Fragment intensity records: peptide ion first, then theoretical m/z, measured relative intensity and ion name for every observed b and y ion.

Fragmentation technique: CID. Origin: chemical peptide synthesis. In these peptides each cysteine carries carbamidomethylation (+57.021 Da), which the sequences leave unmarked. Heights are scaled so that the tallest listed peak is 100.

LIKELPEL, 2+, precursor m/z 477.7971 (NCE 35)
227.175 26 b2
242.660 6 b4^2
261.145 31 y2
299.202 1 b5^2
347.729 8 b6^2
355.270 10 b3
358.197 63 y3
364.713 4 y6^2
412.250 100 b7^2
421.255 77 y7^2
471.281 6 y4
484.313 3 b4
597.397 59 b5
600.324 3 y5
694.450 60 b6
728.419 69 y6
823.492 46 b7
841.503 8 y7

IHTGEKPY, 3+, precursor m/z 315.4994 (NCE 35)
182.081 21 y1
205.113 5 b4^2
251.150 26 b2
268.639 4 y4^2
269.635 36 b5^2
279.134 18 y2
297.150 7 y5^2
333.682 4 b6^2
347.674 18 y6^2
352.198 5 b3
382.208 23 b7^2
407.229 100 y3
409.219 9 b4
416.203 88 y7^2
536.271 15 y4
538.262 4 b5
593.293 3 y5

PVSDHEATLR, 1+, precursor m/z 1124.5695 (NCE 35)
460.288 10 y4
536.246 2 b5
589.330 1 y5
665.289 4 b6
726.389 100 y6
736.326 7 b7
837.374 5 b8
841.416 1 y7
950.458 10 b9

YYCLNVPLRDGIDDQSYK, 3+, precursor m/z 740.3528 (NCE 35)
327.134 5 b2
487.165 7 b3
525.267 2 y4
598.781 2 y10^2
600.249 2 b4
640.294 2 y5
655.323 1 y11^2
676.327 1 b11^2
703.849 22 y12^2
714.292 2 b5
753.383 10 y13^2
755.321 4 y6
810.405 27 y14^2
813.360 5 b6
866.947 30 y15^2
868.405 5 y7
925.426 2 y8
946.962 100 y16^2
1028.494 7 y17^2

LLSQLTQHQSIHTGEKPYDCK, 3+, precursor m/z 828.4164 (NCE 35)
307.143 11 y2
314.207 1 b3
442.266 3 b4
470.216 2 y7^2
498.726 2 y8^2
525.291 2 b9^2
549.250 3 y9^2
555.350 3 b5
568.807 5 b10^2
585.234 3 y4
617.780 6 y10^2
625.349 2 b11^2
656.398 2 b6
674.322 2 y11^2
682.286 18 y5
693.878 7 b12^2
717.838 6 y12^2
744.402 7 b13^2
772.913 5 b14^2
781.867 2 y13^2
784.456 14 b7
810.381 100 y6
837.434 3 b15^2
850.396 9 y14^2
901.481 8 b16^2
914.426 6 y15^2
921.515 5 b8
939.424 3 y7
950.008 1 b17^2
964.950 24 y16^2
996.445 6 y8
1021.492 15 y17^2
1031.539 4 b18^2
1049.574 4 b9
1085.521 6 y18^2
1089.053 62 b19^2
1097.493 6 y9
1129.037 29 y19^2
1136.606 2 b10
1169.068 5 b20^2
1234.552 3 y10
1249.690 5 b11
1386.749 1 b12

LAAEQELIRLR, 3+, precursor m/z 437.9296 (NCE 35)
185.128 27 b2
256.166 2 b3
335.740 4 y5^2
400.261 5 y6^2
464.290 18 y7^2
528.812 29 y8^2
564.330 82 y9^2
599.849 100 y10^2

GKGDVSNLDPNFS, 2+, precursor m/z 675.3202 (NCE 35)
253.118 5 y2
358.172 2 b4
367.161 2 y3
457.241 12 b5
464.214 48 y4
492.243 5 b10^2
544.273 11 b6
549.265 4 b11^2
579.241 25 y5
622.799 100 b12^2
646.810 47 y12^2
658.315 15 b7
692.325 3 y6
771.400 36 b8
806.368 4 y7
886.427 82 b9
893.400 11 y8
983.479 1 b10
992.468 2 y9
1097.522 12 b11
1164.517 1 y11

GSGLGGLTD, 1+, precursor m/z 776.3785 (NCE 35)
235.092 5 y2
429.209 14 b6
462.219 33 y5
542.293 81 b7
575.304 24 y6
632.325 71 y7
643.341 100 b8

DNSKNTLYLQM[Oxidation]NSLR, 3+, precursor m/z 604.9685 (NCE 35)
175.119 3 y1
230.077 4 b2
288.203 9 y2
317.109 2 b3
318.660 5 y5^2
330.651 2 b6^2
375.235 16 y3
382.690 23 y6^2
387.193 12 b7^2
439.232 72 y7^2
445.204 5 b4
468.725 43 b8^2
489.278 42 y4
520.763 49 y8^2
525.267 54 b9^2
559.247 3 b5
577.305 14 y9^2
589.296 25 b10^2
627.829 2 y10^2
636.313 68 y5
660.295 16 b6
662.814 44 b11^2
684.851 3 y11^2
719.835 6 b12^2
748.898 7 y12^2
763.351 14 b13^2
764.372 100 y6
773.379 62 b7
792.414 21 y13^2
819.893 23 b14^2
877.456 39 y7
936.442 65 b8
1040.519 24 y8
1049.526 15 b9
1177.585 3 b10

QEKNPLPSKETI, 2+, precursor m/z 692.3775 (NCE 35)
447.738 3 b8^2
490.287 6 y4
563.827 11 y10^2
576.306 3 b10^2
577.319 6 y5
626.830 14 b11^2
628.348 14 y11^2
674.372 100 y6
710.383 9 b6
884.509 17 y8
998.552 9 y9

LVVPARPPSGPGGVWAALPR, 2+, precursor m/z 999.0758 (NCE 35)
385.256 1 y3
456.293 2 y4
480.318 1 b5
487.793 1 b10^2
527.330 2 y5
536.319 1 b11^2
564.830 2 b12^2
584.317 1 y12^2
632.844 1 y13^2
636.419 17 b6
642.875 2 b14^2
681.370 28 y14^2
713.409 5 y6
735.914 3 b15^2
759.420 4 y15^2
771.433 4 b16^2
794.939 3 y16^2
806.952 5 b17^2
812.478 3 y7
830.525 2 b8
843.465 14 y17^2
863.494 7 b18^2
869.499 5 y8
893.000 7 y18^2
912.020 5 b19^2
917.557 9 b9
926.521 6 y9
942.534 5 y19^2
974.578 6 b10
1023.573 7 y10
1071.631 1 b11
1080.595 9 y11
1128.652 2 b12
1167.627 7 y12
1185.674 2 b13
1264.680 6 y13
1284.742 6 b14
1361.732 100 y14
1470.822 2 b15
1541.859 3 b16
1612.896 8 b17
1725.980 18 b18
1823.033 3 b19